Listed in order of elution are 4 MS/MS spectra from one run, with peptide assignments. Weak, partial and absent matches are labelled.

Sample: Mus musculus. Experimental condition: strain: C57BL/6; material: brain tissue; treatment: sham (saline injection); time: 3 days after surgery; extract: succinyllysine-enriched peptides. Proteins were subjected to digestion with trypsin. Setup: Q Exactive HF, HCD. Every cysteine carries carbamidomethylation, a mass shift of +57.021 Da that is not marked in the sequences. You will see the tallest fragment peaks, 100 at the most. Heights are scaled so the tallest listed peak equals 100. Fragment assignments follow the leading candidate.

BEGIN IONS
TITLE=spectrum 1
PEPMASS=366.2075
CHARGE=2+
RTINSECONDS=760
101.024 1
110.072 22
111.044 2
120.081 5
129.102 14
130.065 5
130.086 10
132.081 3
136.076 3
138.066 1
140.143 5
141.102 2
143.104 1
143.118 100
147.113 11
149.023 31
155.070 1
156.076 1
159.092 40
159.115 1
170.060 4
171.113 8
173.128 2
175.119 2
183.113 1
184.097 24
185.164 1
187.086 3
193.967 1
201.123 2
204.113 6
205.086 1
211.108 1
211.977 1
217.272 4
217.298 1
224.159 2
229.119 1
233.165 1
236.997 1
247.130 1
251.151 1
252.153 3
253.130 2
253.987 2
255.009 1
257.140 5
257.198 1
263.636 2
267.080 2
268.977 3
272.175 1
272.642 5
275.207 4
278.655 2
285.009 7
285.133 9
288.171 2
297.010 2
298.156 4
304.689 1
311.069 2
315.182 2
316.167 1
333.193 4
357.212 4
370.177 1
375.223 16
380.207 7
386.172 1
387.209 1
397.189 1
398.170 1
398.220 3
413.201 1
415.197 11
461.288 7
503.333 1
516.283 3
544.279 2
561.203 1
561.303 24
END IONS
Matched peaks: nothing assigned
Plausible peptides: unassigned

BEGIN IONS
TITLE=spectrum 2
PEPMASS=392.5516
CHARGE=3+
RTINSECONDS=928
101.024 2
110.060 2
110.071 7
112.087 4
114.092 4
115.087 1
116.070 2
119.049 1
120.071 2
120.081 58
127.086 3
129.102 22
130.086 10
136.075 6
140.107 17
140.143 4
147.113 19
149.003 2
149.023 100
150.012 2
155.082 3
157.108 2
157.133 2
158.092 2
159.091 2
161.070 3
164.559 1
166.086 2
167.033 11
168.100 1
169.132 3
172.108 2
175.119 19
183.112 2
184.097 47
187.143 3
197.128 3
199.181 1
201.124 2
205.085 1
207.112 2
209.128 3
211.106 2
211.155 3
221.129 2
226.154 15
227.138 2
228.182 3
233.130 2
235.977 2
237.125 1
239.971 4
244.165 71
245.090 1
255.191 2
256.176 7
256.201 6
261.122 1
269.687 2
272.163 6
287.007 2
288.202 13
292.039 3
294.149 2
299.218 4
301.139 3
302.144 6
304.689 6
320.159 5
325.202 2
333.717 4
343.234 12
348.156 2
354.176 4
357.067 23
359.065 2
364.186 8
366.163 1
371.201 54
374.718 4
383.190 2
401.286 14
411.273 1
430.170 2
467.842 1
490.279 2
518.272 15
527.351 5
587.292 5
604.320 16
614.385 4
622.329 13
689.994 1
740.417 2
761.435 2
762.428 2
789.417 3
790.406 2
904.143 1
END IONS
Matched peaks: y1 at 147.113; y2 at 244.165; y3 at 343.234; b2 at 256.176; b3 at 371.201; b4 at 518.272; y1-H2O at 129.102; y1-NH3 at 130.086; y2-H2O at 226.154; y2-NH3 at 227.138; b2-NH3^2 at 120.081; b3-NH3 at 354.176; b5-H2O at 587.292; b5-H2O^2 at 294.149; a2 at 228.182; a4 at 490.279; R-NH3 immonium at 112.087
Plausible peptides: {"RVDFSK[Succinyl]VPK": "90%"}
Bonds covered: 6 of 8
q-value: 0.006
Order not fixed by the main ion series: R1-V2, S5-K6

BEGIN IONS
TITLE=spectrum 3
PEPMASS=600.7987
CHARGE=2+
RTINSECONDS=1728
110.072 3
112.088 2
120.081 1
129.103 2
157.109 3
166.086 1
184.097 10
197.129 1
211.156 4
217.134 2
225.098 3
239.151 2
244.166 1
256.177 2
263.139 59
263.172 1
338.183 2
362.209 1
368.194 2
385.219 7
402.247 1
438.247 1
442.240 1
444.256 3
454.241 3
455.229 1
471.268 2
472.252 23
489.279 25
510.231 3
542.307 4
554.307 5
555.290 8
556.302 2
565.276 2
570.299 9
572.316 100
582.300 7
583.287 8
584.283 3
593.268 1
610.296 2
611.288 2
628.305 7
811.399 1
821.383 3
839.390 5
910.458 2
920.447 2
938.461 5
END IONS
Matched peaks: nothing assigned
Plausible peptides: no peptide assigned

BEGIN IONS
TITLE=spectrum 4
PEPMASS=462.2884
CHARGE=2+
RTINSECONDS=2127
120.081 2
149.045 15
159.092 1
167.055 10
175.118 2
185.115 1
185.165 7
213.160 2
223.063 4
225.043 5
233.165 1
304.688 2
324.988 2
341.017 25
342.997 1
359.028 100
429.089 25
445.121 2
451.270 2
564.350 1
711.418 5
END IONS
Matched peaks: y1 at 175.118; y3 at 451.270; y4 at 564.350; y5 at 711.418; b2 at 213.160; a2 at 185.165; F immonium at 120.081
Plausible peptides: {"LVFIIYR": "85%"}
Bonds covered: 4 of 6
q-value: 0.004
Order not fixed by the main ion series: L1-V2, I5-Y6